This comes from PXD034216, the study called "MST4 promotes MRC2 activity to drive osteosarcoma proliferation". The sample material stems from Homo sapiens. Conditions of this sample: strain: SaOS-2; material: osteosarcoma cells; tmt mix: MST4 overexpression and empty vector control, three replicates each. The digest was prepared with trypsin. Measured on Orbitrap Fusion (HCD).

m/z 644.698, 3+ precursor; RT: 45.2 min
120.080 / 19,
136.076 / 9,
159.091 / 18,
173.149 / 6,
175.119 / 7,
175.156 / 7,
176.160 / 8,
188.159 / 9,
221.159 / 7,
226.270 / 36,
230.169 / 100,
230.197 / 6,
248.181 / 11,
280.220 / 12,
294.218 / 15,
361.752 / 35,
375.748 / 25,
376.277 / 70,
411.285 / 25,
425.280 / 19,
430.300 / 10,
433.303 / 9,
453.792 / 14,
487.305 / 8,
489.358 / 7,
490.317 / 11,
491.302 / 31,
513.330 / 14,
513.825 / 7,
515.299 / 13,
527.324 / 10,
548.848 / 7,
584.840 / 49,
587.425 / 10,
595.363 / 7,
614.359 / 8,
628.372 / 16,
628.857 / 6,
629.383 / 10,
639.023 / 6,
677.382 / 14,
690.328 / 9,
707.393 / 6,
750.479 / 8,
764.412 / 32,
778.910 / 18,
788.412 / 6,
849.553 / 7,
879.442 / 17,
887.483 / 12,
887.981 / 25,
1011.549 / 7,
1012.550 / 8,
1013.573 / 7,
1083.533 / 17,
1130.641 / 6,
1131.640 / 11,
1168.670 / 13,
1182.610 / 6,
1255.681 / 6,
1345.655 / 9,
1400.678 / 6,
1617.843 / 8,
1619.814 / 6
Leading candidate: [+229.1629]-K[+229.1629]YVGFDSWDK[+229.1629]
Chance of being right: 99%
Explained intensity: 56%
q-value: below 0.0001
Source protein: Ubiquitin carboxyl-terminal hydrolase 15 (USP15, Q9Y4E8)
Protein positions: 43-52
Protein's organism: Homo sapiens
Measured neutral mass: 1931.072 Da
Residues whose order the peaks leave open: none
What each peak is: 376.277 [y1], 491.302 [y2], 677.382 [y3], 764.412 [y4], 879.442 [y5], 1083.533 [y7], 1182.610 [y8], 1345.655 [y9], 587.425 [b1], 294.218 [b1++], 750.479 [b2], 375.748 [b2++], 849.553 [b3], 425.280 [b3++], 453.792 [b4++], 527.324 [b5++], 1168.670 [b6], 584.840 [b6++], 778.910 [b9++], 639.023 [parent-NH3+++], 120.080 [F immonium], 136.076 [Y immonium], 159.091 [W immonium], 230.169 [cleaved tag]